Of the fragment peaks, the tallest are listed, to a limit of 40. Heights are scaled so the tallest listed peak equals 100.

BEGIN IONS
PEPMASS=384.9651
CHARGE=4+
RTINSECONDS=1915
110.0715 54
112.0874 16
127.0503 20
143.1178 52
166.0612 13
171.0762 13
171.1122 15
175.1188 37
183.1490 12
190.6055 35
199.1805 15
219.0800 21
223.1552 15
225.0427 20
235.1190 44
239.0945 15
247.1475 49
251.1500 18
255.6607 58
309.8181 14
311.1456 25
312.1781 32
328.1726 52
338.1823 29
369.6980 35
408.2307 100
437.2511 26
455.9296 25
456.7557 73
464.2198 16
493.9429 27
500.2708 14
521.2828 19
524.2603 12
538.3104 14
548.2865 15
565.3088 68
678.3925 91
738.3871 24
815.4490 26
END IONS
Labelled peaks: 175.1188 = y1 +R, 338.1823 = y2 +Y, 437.2511 = y3 +V, 565.3088 = y4 +Q, 678.3925 = y5 +L, 815.4490 = y6 +H, 408.2307 = y6++, 456.7557 = y7++ +P, 500.2708 = y8++ +S, 455.9296 = y11+++ +RPL, 493.9429 = y12+++ +N, 328.1726 = b3 +GNR, 538.3104 = b5 +PL, 548.2865 = y4-NH3, 311.1456 = b3-NH3, 521.2828 = b5-NH3, 223.1552 = HL-CO internal, 235.1190 = PH internal, 251.1500 = HL internal, 110.0715 = immonium H, 112.0874 = immonium R-NH3
Call: GNRPLSPHLQVYR (confidence 99%)
Chemical formula: C68H109N23O18; Calculated monoisotopic mass: 1535.8321 Da; Mass error: -0.5 ppm; Share of listed intensity explained: 63%; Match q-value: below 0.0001; Protein: Succinate dehydrogenase cytochrome b556 subunit (sdhC, Q59659); Neutral mass: 1535.831 Da

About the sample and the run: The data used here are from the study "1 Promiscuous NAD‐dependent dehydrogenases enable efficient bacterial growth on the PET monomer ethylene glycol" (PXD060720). The sample analysed here came from Paracoccus denitrificans SD1. Recorded for this sample: material: cells. The sample was digested using trypsin. Acquisition: HCD on Orbitrap Exploris 480.